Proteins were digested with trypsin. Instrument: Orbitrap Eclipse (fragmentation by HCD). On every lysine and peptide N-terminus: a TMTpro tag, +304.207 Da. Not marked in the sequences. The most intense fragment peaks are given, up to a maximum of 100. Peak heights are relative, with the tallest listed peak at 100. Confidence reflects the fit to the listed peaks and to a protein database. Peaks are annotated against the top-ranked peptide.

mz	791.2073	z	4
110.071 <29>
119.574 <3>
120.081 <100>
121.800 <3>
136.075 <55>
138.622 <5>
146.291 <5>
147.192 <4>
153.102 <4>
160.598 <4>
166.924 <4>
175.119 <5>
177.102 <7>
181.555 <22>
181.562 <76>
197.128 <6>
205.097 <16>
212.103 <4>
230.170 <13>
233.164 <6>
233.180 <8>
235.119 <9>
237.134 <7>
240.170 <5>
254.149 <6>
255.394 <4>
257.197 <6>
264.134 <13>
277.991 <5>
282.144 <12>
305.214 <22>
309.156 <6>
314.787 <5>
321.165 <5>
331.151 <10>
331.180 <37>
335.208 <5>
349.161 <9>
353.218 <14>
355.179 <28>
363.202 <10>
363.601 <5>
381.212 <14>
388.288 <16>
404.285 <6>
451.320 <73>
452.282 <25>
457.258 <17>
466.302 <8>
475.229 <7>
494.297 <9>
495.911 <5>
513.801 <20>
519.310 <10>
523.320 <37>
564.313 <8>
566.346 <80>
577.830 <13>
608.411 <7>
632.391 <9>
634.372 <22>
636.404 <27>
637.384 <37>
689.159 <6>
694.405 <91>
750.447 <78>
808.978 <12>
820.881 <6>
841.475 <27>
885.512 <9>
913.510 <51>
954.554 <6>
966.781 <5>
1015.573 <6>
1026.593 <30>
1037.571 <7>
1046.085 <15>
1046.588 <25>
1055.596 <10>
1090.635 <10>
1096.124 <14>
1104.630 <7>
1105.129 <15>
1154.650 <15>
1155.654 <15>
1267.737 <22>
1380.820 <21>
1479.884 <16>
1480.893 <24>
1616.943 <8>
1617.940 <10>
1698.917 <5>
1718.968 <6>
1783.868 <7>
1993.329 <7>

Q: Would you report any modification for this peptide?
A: None.

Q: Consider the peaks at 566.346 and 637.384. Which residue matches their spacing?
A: Between the peaks lies a gap of 71.038, matching alanine (A), for which the residue mass is 71.037.

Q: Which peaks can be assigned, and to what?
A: [(451.32, "y1+"), (566.35, "y2+"), (637.38, "y3+"), (694.41, "y4+"), (841.48, "y5+"), (954.55, "y6+"), (452.28, "b1+"), (523.32, "b2+"), (636.40, "b3+"), (750.45, "b4+"), (913.51, "b5+"), (1026.59, "b6+"), (1154.65, "b7+"), (1267.74, "b8+"), (1380.82, "b9+"), (1479.88, "b10+"), (1616.94, "b11+"), (808.98, "b11++"), (1104.63, "b17++"), (1046.09, "b16-H2O++"), (1046.59, "b16-NH3++"), (1096.12, "b17-NH3++"), (608.41, "a3+"), (885.51, "a5+"), (177.10, "int. FG-CO"), (205.10, "int. FG"), (212.10, "int. PN"), (235.12, "int. HP"), (237.13, "int. VH"), (264.13, "int. PPS-H2O"), (282.14, "int. PPS"), (309.16, "int. PNP"), (349.16, "int. HPN"), (381.21, "int. PPSV"), (494.30, "int. PPSVL"), (110.07, "H immonium"), (120.08, "F immonium"), (136.08, "Y immonium"), (305.21, "whole tag"), (1105.13, "b17++ M+1"), (1155.65, "b7+ M+1"), (1480.89, "b10+ M+1"), (1617.94, "b11+ M+1")]

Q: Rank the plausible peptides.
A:
1. FALNYLQLLVHPNPPSVLFGADK [99%]

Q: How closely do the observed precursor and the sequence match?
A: +2.1 ppm, based on a calculated m/z of 791.2056.

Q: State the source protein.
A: Symplekin (SYMPK, Q92797), residues 752 to 774.